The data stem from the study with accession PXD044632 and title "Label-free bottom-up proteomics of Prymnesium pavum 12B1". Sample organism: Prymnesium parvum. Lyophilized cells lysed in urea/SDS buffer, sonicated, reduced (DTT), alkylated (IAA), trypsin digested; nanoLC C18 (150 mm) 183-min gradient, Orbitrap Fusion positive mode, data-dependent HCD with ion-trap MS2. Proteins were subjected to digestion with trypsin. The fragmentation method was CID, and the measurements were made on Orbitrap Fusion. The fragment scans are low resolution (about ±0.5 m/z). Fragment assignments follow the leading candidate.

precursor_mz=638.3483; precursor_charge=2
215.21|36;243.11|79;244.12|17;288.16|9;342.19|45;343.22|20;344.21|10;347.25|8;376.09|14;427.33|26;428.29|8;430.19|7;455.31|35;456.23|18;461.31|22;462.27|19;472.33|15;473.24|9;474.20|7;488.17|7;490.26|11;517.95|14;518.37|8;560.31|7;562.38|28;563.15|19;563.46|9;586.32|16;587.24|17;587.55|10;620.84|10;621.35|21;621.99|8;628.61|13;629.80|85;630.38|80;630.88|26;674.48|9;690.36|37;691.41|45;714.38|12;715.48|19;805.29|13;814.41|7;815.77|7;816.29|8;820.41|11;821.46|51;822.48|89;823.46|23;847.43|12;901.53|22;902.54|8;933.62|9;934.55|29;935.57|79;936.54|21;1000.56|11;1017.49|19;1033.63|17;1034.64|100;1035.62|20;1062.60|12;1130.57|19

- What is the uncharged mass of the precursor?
  The m/z less the proton mass (1.00728), all multiplied by 2, is 1274.682 Da.

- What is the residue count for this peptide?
  Length: 11 residues.

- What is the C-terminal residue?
  K, that is, lysine.

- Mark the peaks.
  347.25  y3 +SIK
461.31  y4 +N
562.38  y5 +T
690.36  y6 +Q
821.46  y7 +M
934.55  y8 +I
1033.63  y9 +V
243.11  b2 +LE
342.19  b3 +V
455.31  b4 +I
586.32  b5 +M
714.38  b6 +Q
215.21  a2
427.33  a4
901.53  a8
629.80  prec-H2O^2

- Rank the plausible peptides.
  LEVIMQTNSIK, 0.99

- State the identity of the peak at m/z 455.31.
  At m/z 455.31 the ion is b4, which denotes the first 4 residues (LEVI), charge 1+.